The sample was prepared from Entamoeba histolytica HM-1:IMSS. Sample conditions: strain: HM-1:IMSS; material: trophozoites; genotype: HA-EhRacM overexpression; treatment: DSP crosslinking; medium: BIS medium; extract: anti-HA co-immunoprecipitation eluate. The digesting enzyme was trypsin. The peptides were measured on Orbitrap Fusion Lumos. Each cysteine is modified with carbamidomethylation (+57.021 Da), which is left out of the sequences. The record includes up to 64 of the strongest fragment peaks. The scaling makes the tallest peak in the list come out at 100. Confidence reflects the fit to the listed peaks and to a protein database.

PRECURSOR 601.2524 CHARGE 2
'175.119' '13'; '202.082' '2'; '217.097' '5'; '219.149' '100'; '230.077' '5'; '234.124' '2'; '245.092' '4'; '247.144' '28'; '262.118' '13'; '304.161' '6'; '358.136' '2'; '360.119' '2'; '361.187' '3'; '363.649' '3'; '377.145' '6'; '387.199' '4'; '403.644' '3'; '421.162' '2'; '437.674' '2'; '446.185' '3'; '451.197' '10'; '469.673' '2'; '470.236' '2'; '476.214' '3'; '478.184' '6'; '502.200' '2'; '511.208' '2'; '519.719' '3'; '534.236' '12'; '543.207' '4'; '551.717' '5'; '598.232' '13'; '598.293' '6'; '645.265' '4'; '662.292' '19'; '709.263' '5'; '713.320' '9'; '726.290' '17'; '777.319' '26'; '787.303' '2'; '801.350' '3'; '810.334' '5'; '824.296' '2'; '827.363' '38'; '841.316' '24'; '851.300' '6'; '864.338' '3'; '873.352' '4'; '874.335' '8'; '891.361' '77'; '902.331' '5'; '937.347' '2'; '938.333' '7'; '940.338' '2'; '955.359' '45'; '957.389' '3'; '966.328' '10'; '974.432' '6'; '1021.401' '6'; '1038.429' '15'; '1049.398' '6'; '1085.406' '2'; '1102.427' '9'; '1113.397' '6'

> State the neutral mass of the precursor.
By the relation M = (m/z − 1.00728) × 2, M is 1200.490 Da.

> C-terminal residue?
The residue is arginine (R).

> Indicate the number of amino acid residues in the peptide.
It has 9 residues.

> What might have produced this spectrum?
VFNDQM[Oxidation]M[Oxidation]ER
Confidence: 99%

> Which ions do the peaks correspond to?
{"175.119": "y1", "304.161": "y2", "451.197": "y3", "598.232": "y4", "726.290": "y5", "363.649": "y5++", "841.316": "y6", "421.162": "y6++", "955.359": "y7", "478.184": "y7++", "1102.427": "y8", "551.717": "y8++", "247.144": "b2", "361.187": "b3", "476.214": "b4", "387.199": "y3-CH4SO", "534.236": "y4-CH4SO", "662.292": "y5-CH4SO", "709.263": "y5-NH3", "777.319": "y6-CH4SO", "824.296": "y6-NH3", "891.361": "y7-CH4SO", "937.347": "y7-H2O", "938.333": "y7-NH3", "446.185": "y7-CH4SO++", "469.673": "y7-NH3++", "1038.429": "y8-CH4SO", "1085.406": "y8-NH3", "519.719": "y8-CH4SO++", "543.207": "y8-NH3++", "219.149": "a2", "202.082": "ND-CO internal", "230.077": "ND internal", "234.124": "FN-CO internal", "262.118": "FN internal", "358.136": "NDQ internal", "377.145": "FND internal"}

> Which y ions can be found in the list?
y1, y2, y3, y4, y5, y6, y7 and y8.

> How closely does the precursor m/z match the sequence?
The calculated m/z is 601.2524, so the error is -0.1 ppm.

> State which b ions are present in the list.
b2, b3 and b4.

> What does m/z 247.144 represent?
The peak at m/z 247.144 belongs to b2, i.e. the first 2 residues (VF), charge 1+.